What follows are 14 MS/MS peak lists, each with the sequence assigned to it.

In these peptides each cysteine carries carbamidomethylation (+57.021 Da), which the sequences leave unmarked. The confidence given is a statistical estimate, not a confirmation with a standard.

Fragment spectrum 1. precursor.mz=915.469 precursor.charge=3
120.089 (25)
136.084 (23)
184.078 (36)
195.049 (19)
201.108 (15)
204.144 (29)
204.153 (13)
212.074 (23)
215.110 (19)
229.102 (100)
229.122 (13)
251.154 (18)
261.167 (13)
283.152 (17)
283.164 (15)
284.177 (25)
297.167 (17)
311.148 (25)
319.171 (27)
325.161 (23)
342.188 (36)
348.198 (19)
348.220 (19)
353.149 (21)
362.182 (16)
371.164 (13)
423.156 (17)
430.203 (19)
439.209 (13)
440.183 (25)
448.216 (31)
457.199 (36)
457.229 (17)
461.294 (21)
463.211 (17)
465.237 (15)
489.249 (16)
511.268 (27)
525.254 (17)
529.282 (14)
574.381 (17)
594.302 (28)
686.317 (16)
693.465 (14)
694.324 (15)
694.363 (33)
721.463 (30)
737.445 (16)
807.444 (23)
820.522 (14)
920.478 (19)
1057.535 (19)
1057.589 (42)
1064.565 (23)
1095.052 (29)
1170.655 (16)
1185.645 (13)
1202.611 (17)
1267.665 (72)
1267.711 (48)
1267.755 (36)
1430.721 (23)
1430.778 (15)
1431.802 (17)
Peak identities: 1057.589 -> y9+; 529.282 -> y9++; 1170.655 -> y10+ +L; 1267.711 -> y11+ +P; 1430.778 -> y12+ +Y; 1095.052 -> y18++; 457.199 -> b4+; 440.183 -> b4-NH3+; 686.317 -> b6-NH3+
Candidate: NNIDVFYFSTLYPLHILFVEDGK
Match probability: 90%
Modifications: none; Formula: C132H190N28O36; Matched intensity: 16%; Bonds covered: 6 of 22; Order not fixed by the main ion series: N1-D4, F6-L11, H15-K23

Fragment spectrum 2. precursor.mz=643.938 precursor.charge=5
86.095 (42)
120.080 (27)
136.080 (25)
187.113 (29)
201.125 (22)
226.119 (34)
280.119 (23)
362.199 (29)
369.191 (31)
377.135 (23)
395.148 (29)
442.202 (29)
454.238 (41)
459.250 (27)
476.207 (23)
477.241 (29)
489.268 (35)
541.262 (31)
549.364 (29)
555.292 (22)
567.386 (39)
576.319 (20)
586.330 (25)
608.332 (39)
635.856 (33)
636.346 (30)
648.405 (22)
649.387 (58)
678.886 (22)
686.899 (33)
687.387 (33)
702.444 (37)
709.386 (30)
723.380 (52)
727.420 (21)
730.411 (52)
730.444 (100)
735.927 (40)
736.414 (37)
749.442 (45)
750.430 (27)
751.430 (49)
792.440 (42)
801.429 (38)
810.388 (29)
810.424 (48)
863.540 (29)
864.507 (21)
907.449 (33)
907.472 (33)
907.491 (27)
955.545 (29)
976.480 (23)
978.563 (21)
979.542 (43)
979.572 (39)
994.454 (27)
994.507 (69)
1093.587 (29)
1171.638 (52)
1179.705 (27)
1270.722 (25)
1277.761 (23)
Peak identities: 489.268 -> y4+; 636.346 -> y5+ +F; 723.380 -> y6+ +S; 810.388 -> y7+ +S; 907.449 -> y8+ +P; 454.238 -> y8++; 994.507 -> y9+ +S; 730.411 -> b6+; 955.545 -> b8+ +PQ; 1171.638 -> b10+ +TD; 635.856 -> b11++ +V; 709.386 -> b12++ +F; 976.480 -> y9-H2O+; 549.364 -> b5-H2O+; 86.095 -> immonium L/I; 120.080 -> immonium F
Candidate: LRPLSYPQTDVFLVCFSVVSPSSFENVK
Match probability: 90%
Modifications: only the fixed ones; Formula: C148H227N35O43S; Matched intensity: 28%; Bonds covered: 11 of 27; Order not fixed by the main ion series: L1-Y6, P7-Q8, T9-D10, L13-V19, E25-K28

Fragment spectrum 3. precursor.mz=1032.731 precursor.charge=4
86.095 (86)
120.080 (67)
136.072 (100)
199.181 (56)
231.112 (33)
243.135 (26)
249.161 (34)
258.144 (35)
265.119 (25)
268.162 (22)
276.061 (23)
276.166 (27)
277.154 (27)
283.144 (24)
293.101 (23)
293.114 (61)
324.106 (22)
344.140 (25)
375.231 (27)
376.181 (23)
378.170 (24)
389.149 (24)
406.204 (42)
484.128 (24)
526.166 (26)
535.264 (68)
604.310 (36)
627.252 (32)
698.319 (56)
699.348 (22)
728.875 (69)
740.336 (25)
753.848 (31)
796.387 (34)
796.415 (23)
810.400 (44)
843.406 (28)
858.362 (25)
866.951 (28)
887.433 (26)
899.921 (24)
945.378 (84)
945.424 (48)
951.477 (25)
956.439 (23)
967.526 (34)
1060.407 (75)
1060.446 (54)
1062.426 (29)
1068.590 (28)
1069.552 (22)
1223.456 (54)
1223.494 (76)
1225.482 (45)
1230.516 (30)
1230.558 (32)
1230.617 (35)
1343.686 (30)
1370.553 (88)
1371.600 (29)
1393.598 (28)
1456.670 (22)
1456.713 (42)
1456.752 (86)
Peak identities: 375.231 -> y3+ +VEK; 535.264 -> y4+ +C; 698.319 -> y5+ +Y; 858.362 -> y6+ +C; 945.378 -> y7+ +S; 1060.407 -> y8+ +D; 1223.456 -> y9+ +Y; 1370.553 -> y10+ +F; 967.526 -> b8+; 1068.590 -> b9+ +T; 1456.713 -> b12+ +LCD; 728.875 -> b12++; 810.400 -> b13++ +Y; 866.951 -> b14++ +I; 1069.552 -> b17++ +YEL; 258.144 -> y2-H2O+; 199.181 -> a2+; 378.170 -> internal FTE; 406.204 -> internal IYE; 526.166 -> internal YDSC; 86.095 -> immonium L/I; 120.080 -> immonium F
Candidate: ILDDLFLHTLCDYIYELATAFTEFYDSCYCVEK
Match probability: 90%
Modifications: only the fixed ones; Formula: C189H271N39O59S3; Matched intensity: 43%; Bonds covered: 14 of 32; Order not fixed by the main ion series: I1-H8, L10-D12, Y15-L17, A18-E23, V31-K33

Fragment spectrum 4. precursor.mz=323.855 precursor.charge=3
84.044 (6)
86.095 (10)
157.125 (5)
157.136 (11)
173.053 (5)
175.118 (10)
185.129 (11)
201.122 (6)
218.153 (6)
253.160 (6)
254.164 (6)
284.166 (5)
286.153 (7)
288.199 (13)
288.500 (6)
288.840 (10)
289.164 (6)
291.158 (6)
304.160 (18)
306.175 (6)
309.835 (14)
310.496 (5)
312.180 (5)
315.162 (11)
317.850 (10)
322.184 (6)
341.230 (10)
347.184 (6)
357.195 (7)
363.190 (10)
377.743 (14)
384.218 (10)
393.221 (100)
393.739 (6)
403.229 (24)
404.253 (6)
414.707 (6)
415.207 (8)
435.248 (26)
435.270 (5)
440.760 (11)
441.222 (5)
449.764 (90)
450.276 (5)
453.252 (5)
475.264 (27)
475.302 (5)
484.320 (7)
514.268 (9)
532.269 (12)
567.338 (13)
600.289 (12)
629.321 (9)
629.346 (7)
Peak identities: 175.118 -> y1+ +R; 304.160 -> y2+ +E; 403.229 -> y3+ +V; 532.269 -> y4+ +E; 629.321 -> y5+ +P; 315.162 -> y5++; 393.221 -> y6++ +R; 449.764 -> y7++ +L; 185.129 -> b2+ +AL; 341.230 -> b3+ +R; 284.166 -> b5++ +PE; 286.153 -> y2-H2O+; 514.268 -> y4-H2O+; 384.218 -> y6-H2O++; 440.760 -> y7-H2O++; 157.136 -> a2+; 317.850 -> parent-H2O+++; 84.044 -> immonium E-H2O; 86.095 -> immonium L/I
Candidate: ALRPEVER
Match probability: 99%
Modifications: none; Formula: C41H72N14O13; Matched intensity: 56%; Bonds covered: 7 of 7; Order not fixed by the main ion series: none

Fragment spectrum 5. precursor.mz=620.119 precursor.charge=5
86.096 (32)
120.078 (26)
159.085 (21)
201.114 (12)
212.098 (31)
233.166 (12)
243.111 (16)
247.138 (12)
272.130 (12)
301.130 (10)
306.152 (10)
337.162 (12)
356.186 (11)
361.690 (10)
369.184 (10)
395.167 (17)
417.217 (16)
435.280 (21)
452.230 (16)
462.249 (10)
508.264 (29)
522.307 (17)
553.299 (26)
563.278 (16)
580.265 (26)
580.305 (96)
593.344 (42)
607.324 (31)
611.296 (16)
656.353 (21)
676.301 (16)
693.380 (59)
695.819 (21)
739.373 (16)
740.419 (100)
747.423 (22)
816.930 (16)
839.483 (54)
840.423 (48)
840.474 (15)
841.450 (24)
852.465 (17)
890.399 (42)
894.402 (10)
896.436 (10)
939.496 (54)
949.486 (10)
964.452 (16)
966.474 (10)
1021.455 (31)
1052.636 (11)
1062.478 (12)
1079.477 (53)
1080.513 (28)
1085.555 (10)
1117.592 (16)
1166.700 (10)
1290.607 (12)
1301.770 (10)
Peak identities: 452.230 -> y3+ +YNR; 693.380 -> y5+ +IQ; 840.423 -> y6+ +F; 939.496 -> y7+ +V; 395.167 -> b4+; 607.324 -> b6+ +LV; 964.452 -> b9+ +NQD; 1079.477 -> b10+ +D; 580.265 -> b11-NH3++; 553.299 -> internal PNVLE; 86.096 -> immonium L/I; 120.078 -> immonium F
Candidate: DAAHLVNQDDPNVLEIWNLVFIQYNR
Match probability: 90%
Modifications: none; Formula: C140H210N38O42; Matched intensity: 29%; Bonds covered: 8 of 25; Order not fixed by the main ion series: D1-H4, L5-V6, N7-D9, P11-L19, I22-Q23, Y24-R26

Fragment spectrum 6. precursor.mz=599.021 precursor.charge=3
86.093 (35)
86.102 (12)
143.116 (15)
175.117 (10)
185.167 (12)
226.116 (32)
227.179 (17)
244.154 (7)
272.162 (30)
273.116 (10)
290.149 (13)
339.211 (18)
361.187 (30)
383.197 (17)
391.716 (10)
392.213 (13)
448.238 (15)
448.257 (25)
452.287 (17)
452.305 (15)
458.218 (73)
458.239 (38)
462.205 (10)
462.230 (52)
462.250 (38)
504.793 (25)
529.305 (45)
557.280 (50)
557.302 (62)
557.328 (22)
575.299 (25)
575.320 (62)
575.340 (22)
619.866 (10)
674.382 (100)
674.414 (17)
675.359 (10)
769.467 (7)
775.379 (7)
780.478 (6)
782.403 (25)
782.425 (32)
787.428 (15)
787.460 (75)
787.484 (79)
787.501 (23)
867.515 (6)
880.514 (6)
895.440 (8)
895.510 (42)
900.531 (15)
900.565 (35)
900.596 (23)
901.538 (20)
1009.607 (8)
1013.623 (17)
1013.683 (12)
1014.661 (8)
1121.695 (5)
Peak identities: 175.117 -> y1+ +R; 782.425 -> y6+; 391.716 -> y6++; 895.510 -> y7+ +L; 448.257 -> y7++; 504.793 -> y8++ +L; 787.460 -> b8+; 900.565 -> b9+ +L; 1013.623 -> b10+ +L; 383.197 -> y6-NH3++; 769.467 -> b8-H2O+; 185.167 -> a2+
Candidate: LVAAYVLGLLTM(ox)VFLR
Match probability: 85%
Modifications: oxidation on M12; Formula: C86H143N19O20S; Matched intensity: 21%; Bonds covered: 4 of 15; Order not fixed by the main ion series: L1-G8, T11-L15

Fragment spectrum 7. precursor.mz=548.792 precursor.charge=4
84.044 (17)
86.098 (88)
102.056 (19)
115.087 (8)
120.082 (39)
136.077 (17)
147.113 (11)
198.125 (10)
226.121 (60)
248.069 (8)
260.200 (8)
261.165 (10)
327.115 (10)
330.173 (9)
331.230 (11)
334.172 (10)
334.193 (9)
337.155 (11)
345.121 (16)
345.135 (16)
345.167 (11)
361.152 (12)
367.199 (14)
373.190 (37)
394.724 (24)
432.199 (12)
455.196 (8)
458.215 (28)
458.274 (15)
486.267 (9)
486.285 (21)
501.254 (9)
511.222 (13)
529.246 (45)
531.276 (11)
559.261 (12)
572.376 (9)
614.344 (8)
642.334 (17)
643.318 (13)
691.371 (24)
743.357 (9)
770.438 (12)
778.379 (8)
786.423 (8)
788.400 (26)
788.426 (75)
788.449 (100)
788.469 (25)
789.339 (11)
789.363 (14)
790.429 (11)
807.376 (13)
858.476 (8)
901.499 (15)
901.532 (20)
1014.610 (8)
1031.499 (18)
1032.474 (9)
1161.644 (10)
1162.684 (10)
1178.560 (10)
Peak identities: 147.113 -> y1+ +K; 260.200 -> y2+ +I; 331.230 -> y3+ +A; 691.371 -> y6+ +SCI; 788.426 -> y7+ +P; 394.724 -> y7++; 901.532 -> y8+ +I; 1014.610 -> y9+ +I; 334.172 -> b3+ +LGY; 1031.499 -> b10+; 1178.560 -> b11+ +F; 770.438 -> y7-H2O+; 559.261 -> b6-NH3+; 789.339 -> b8-NH3+; 373.190 -> internal PQF; 529.246 -> internal PSCIA; 642.334 -> internal PSCIAI; 84.044 -> immonium E-H2O; 86.098 -> immonium L/I; 102.056 -> immonium E; 120.082 -> immonium F; 136.077 -> immonium Y
Candidate: LGYAGNTEPQFIIPSCIAIK
Match probability: 90%
Modifications: only the fixed ones; Formula: C100H158N24O29S; Matched intensity: 46%; Bonds covered: 9 of 19; Order not fixed by the main ion series: L1-Y3, A4-Q10, S15-I17

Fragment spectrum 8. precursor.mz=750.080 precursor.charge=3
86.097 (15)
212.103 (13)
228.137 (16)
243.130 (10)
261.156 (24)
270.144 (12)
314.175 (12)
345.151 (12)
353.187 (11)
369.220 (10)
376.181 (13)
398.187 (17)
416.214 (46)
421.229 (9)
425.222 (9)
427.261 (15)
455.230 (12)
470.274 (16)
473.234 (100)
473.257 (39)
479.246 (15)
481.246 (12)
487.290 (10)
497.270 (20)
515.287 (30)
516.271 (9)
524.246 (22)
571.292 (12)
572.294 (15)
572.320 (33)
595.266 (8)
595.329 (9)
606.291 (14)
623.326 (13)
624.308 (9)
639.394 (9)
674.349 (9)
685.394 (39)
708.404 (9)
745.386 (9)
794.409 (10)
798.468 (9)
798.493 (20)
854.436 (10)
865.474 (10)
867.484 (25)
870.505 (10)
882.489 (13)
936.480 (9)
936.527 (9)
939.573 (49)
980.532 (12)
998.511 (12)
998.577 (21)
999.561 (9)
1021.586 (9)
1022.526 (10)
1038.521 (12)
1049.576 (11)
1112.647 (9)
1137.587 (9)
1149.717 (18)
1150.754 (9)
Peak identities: 261.156 -> y3+ +GGK; 376.181 -> y4+ +D; 473.234 -> y5+ +P; 572.294 -> y6+ +V; 685.394 -> y7+ +L; 798.468 -> y8+ +L; 867.484 -> y18++; 416.214 -> b4+; 515.287 -> b5+ +V; 1038.521 -> b11+; 1137.587 -> b12+ +V; 455.230 -> y5-H2O+; 980.532 -> y10-H2O+; 1021.586 -> y21-H2O++; 270.144 -> b3-H2O+; 497.270 -> b5-H2O+; 487.290 -> a5+; 524.246 -> internal PSPANG; 86.097 -> immonium L/I
Candidate: TSVQVPSPANGVIEALLVPDGGK
Match probability: 90%
Modifications: none; Formula: C99H166N26O33; Matched intensity: 42%; Bonds covered: 10 of 22; Order not fixed by the main ion series: T1-Q4, P6-G11, I13-A15, G21-K23

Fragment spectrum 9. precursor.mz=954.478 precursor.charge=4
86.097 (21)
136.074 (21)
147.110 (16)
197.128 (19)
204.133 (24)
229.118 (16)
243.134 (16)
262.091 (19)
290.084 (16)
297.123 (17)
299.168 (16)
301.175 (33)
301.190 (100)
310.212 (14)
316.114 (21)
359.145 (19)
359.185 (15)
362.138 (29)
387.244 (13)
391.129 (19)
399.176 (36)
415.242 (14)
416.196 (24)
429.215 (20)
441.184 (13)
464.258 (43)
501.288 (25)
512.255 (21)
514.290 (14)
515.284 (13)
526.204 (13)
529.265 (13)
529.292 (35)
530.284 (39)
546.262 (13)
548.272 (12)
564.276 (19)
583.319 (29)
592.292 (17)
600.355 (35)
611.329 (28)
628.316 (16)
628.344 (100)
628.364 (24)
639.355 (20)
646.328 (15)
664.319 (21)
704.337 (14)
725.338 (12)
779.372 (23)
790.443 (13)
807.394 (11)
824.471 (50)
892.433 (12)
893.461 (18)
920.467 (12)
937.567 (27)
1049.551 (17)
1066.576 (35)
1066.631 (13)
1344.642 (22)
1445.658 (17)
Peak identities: 147.110 -> y1+ +K; 204.133 -> y2+ +G; 301.190 -> y3+ +P; 464.258 -> y4+ +Y; 664.319 -> y6+ +EA; 779.372 -> y7+ +D; 892.433 -> y8+ +L; 416.196 -> b4+; 628.344 -> b6+ +LV; 824.471 -> b8+ +PV; 937.567 -> b9+ +L; 1066.576 -> b10+ +E; 646.328 -> y6-H2O+; 512.255 -> b5-NH3+; 611.329 -> b6-NH3+; 1049.551 -> b10-NH3+; 600.355 -> a6+; 197.128 -> internal VP; 229.118 -> internal LD; 243.134 -> internal LE; 290.084 -> internal CE; 310.212 -> internal LVP; 316.114 -> internal DEA; 391.129 -> internal TCE; 86.097 -> immonium L/I; 136.074 -> immonium Y
Candidate: NPFGLVPVLENSQGQLIYESAITCEYLDEAYPGK
Match probability: 90%
Modifications: only the fixed ones; Formula: C172H260N40O56S; Matched intensity: 53%; Bonds covered: 12 of 33; Order not fixed by the main ion series: N1-G4, L5-V6, P7-V8, N11-Y26, E29-A30

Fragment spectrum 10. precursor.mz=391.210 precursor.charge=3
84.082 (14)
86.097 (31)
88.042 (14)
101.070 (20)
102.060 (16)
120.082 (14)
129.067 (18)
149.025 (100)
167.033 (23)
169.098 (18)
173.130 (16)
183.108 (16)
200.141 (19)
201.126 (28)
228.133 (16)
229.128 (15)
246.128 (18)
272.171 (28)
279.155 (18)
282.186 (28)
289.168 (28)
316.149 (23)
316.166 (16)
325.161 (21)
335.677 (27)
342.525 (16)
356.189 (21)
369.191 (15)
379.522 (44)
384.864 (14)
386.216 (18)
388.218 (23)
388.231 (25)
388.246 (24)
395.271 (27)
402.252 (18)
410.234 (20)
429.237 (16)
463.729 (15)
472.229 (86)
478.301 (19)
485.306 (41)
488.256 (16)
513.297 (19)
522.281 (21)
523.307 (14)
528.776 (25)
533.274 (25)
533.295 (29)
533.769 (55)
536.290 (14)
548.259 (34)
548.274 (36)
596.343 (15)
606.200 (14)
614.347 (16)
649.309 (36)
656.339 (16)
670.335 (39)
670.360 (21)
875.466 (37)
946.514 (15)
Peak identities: 289.168 -> y2+ +NR; 388.231 -> y3+ +V; 548.259 -> y4+ +C; 649.309 -> y5+ +T; 325.161 -> y5++; 875.466 -> y7+ +LL; 946.514 -> y8+ +A; 522.281 -> y9++ +P; 129.067 -> b2+ +GA; 410.234 -> b5+ +PAL; 316.149 -> y5-H2O++; 429.237 -> y7-H2O++; 101.070 -> a2+; 488.256 -> internal LLTC; 656.339 -> internal PALLTC; 86.097 -> immonium L/I
Candidate: GAPALLTCVNR
Match probability: 99%
Modifications: only the fixed ones; Formula: C49H86N16O15S; Matched intensity: 25%; Bonds covered: 8 of 10; Order not fixed by the main ion series: G1-A2, N10-R11

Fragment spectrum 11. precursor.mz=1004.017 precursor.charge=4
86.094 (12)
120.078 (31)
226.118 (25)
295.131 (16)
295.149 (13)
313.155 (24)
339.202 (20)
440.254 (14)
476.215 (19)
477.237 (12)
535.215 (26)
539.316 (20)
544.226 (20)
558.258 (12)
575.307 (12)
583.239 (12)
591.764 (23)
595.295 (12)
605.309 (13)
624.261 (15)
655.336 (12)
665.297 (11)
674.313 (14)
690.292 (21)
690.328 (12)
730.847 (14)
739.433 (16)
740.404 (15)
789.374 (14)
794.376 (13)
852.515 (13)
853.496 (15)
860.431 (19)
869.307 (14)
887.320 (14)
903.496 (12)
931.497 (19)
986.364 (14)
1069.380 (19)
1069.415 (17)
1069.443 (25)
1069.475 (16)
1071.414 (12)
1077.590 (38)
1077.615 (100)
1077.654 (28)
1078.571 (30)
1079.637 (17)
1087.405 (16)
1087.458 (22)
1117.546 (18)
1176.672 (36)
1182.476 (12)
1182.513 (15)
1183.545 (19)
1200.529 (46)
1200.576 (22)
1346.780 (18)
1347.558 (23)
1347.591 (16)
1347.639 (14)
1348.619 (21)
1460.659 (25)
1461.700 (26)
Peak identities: 1077.590 -> y10+; 539.316 -> y10++; 1176.672 -> y11+ +V; 1346.780 -> y13+ +GL; 583.239 -> b5+; 887.320 -> b8+ +GCS; 986.364 -> b9+ +V; 1087.458 -> b10+ +T; 544.226 -> b10++; 1200.529 -> b11+ +L; 1347.591 -> b12+ +F; 674.313 -> b12++; 1460.659 -> b13+ +L; 730.847 -> b13++; 869.307 -> b8-H2O+; 1069.415 -> b10-H2O+; 535.215 -> b10-H2O++; 1182.513 -> b11-H2O+; 591.764 -> b11-H2O++; 665.297 -> b12-H2O++; 313.155 -> internal PSQ; 440.254 -> internal PQLT; 476.215 -> internal PSQY; 477.237 -> internal YVDV; 86.094 -> immonium L/I; 120.078 -> immonium F
Candidate: DCVAHGCSVTLFLFPSQYVDVASLGLVPQLTGGTLYK
Match probability: 90%
Modifications: only the fixed ones; Formula: C182H282N44O54S2; Matched intensity: 42%; Bonds covered: 10 of 36; Order not fixed by the main ion series: D1-H5, G6-S8, F14-L24, G25-L26, P28-K37

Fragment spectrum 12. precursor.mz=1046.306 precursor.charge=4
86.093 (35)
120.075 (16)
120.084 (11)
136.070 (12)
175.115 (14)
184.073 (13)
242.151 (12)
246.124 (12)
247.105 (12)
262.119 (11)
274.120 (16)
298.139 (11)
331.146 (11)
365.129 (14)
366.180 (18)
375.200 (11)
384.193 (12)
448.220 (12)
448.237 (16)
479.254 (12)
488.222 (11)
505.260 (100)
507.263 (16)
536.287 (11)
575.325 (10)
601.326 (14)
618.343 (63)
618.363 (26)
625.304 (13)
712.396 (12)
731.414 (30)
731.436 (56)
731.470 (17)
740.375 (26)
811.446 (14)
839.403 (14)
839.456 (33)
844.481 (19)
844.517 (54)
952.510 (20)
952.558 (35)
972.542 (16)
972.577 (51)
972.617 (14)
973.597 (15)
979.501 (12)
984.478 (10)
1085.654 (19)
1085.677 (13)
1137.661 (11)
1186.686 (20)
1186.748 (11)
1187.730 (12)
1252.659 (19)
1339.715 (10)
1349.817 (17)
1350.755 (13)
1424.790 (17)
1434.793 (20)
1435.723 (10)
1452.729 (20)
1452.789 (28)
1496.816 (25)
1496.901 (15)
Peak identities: 448.237 -> y3+ +CLR; 505.260 -> y4+ +G; 618.343 -> y5+ +L; 731.414 -> y6+ +L; 844.517 -> y7+ +L; 972.577 -> y8+ +Q; 1085.654 -> y9+ +L; 1186.686 -> y10+ +T; 1496.816 -> y12+ +FY; 262.119 -> b3+ +GFG; 375.200 -> b4+ +L; 740.375 -> b7+ +VEH; 839.456 -> b8+ +V; 952.510 -> b9+ +L; 1452.729 -> b14+; 488.222 -> y4-NH3+; 1435.723 -> b14-NH3+; 811.446 -> a8+; 242.151 -> internal LQ; 274.120 -> internal CI; 331.146 -> internal GCI; 365.129 -> internal FGC; 366.180 -> internal VEH; 120.084 -> immonium F
Candidate: GFGLVEHVLGQDSILNQSNSIFGCIFYTLQLLLGCLR
Match probability: 90%
Modifications: only the fixed ones; Formula: C189H297N49O54S2; Matched intensity: 48%; Bonds covered: 15 of 36; Order not fixed by the main ion series: G1-G3, V5-H7, G10-I14, L15-I25, F26-Y27, C35-R37

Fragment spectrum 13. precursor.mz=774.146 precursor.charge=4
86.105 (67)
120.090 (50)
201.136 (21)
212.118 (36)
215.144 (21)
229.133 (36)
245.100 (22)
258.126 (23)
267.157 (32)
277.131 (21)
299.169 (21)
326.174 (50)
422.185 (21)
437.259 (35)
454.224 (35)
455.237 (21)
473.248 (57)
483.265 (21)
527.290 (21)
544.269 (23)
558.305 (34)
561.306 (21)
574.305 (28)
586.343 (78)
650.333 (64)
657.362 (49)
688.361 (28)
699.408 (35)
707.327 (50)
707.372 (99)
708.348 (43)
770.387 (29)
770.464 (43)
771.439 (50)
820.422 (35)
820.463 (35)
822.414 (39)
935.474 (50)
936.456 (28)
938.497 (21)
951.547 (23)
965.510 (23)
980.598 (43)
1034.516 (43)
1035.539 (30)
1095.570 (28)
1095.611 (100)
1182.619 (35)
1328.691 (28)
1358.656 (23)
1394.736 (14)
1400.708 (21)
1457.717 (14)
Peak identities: 650.333 -> y5+; 820.422 -> y7+ +IG; 935.474 -> y8+ +D; 1034.516 -> y9+ +V; 1328.691 -> y11+ +FF; 1457.717 -> y12+ +E; 699.408 -> b6+; 980.598 -> b9+ +APL; 1095.611 -> b10+ +D; 326.174 -> internal PLD; 657.362 -> internal PFLDIA
Candidate: LPFLDIAPLDIGGADQEFFVDIGPVCFK
Match probability: 90%
Modifications: only the fixed ones; Formula: C146H217N31O41S; Matched intensity: 27%; Bonds covered: 9 of 27; Order not fixed by the main ion series: L1-I6, A7-L9, I11-Q16, I22-G23, P24-K28

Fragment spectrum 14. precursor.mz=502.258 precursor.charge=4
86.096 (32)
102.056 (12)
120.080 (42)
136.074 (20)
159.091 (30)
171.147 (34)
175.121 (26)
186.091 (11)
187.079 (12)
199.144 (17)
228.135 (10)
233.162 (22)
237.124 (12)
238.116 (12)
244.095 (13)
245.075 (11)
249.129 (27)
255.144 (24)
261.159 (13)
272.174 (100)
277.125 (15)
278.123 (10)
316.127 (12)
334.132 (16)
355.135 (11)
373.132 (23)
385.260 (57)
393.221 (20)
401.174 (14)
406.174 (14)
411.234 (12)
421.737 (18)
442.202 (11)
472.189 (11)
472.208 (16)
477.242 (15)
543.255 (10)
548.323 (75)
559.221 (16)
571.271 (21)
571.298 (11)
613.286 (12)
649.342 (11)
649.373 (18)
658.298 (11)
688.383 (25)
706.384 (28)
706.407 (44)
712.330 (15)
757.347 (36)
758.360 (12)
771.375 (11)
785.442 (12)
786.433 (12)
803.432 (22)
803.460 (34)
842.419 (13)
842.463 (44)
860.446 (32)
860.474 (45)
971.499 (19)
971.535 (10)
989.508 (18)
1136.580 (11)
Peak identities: 175.121 -> y1+ +R; 272.174 -> y2+ +P; 385.260 -> y3+ +I; 548.323 -> y4+ +Y; 649.373 -> y5+ +T; 706.384 -> y6+ +G; 803.432 -> y7+ +P; 860.474 -> y8+ +G; 989.508 -> y9+ +E; 1136.580 -> y10+ +F; 199.144 -> b2+ +VV; 571.271 -> b6+; 757.347 -> b7+ +W; 255.144 -> y2-NH3+; 688.383 -> y6-H2O+; 785.442 -> y7-H2O+; 786.433 -> y7-NH3+; 393.221 -> y7-H2O++; 842.463 -> y8-H2O+; 421.737 -> y8-H2O++; 971.499 -> y9-H2O+; 171.147 -> a2+; 228.135 -> internal VAG; 244.095 -> internal AGD; 261.159 -> internal LF; 86.096 -> immonium L/I; 102.056 -> immonium E; 120.080 -> immonium F; 136.074 -> immonium Y; 159.091 -> immonium W
Candidate: VVAGDEWLFEGPGTYIPR
Match probability: 99%
Modifications: none; Formula: C94H136N22O27; Matched intensity: 62%; Bonds covered: 13 of 17; Order not fixed by the main ion series: A3-E6

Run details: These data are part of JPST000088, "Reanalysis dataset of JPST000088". Sample from Homo sapiens. Human dermal fibroblast proteome digested, analysed without prefractionation on a two-meter-long monolithic silica C18 capillary column coupled to a TripleTOF 5600; searched with ProteinPilot, X!Tandem and Comet at 1% FDR. The sample was digested using trypsin. MS instrument: TripleTOF 5600.